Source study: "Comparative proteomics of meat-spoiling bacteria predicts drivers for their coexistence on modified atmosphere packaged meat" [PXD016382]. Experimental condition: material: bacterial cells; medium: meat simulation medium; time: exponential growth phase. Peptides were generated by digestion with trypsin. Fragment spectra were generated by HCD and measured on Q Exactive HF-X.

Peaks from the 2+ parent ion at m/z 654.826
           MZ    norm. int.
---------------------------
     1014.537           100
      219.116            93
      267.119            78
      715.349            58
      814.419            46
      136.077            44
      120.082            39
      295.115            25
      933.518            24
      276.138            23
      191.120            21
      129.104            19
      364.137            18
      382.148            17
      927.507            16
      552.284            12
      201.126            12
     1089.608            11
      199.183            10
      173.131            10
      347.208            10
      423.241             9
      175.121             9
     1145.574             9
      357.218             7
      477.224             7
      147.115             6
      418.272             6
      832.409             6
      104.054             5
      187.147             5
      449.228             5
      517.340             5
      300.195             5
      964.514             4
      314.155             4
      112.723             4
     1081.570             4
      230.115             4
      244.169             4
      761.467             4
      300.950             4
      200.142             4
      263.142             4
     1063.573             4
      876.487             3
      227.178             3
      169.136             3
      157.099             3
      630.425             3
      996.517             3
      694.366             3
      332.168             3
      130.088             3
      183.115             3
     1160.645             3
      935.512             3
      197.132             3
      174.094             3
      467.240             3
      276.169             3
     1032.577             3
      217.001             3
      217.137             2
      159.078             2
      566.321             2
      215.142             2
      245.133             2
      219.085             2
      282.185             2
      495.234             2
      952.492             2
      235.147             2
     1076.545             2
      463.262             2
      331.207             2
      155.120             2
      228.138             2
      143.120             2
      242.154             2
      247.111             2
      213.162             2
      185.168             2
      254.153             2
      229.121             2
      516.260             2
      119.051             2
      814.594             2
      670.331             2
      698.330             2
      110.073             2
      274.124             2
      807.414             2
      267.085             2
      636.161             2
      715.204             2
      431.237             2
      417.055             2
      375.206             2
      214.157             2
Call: YMSLVYEFTR
Probability: 0.99
Elemental formula: C61H89N13O17S
Bond coverage: 9 of 9
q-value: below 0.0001
Precursor neutral mass: 1307.637 Da
Order taken from the database: none
Ion assignments: y8 (1014.54), a2 (267.12), y5 (715.35), y6 (814.42), Y immonium (136.08), F immonium (120.08), b2 (295.12), b3-H2O (364.14), b3 (382.15), y7 (927.51), y4 (552.28), int(SL) (201.13), int(SL-CO) (173.13), y3 (423.24), y1 (175.12), y9 (1145.57), b4-H2O (477.22), M immonium (104.05), int(SLV) (300.20), int(MSL-H2O) (314.16), int(VY) (263.14), y8-H2O (996.52), int(MSL) (332.17), int(SL-H2O) (183.12), a4 (467.24), y2 (276.17), int(SLV-H2O) (282.19), b4 (495.23), int(VY-CO) (235.15), int(SLVY) (463.26), int(LV) (213.16), int(LV-CO) (185.17), int(MSLV) (431.24)
Another precursor seems to contribute: FAGVGDMIVATVK, 2+, precursor 654.36. Ions: y1 (147.12), b2 (219.12), b3 (276.14), b4 (375.21), y4 (418.27), y5 (517.34), y6 (630.43), y7 (761.47), y9 (933.52), y11 (1089.61), y12 (1160.65)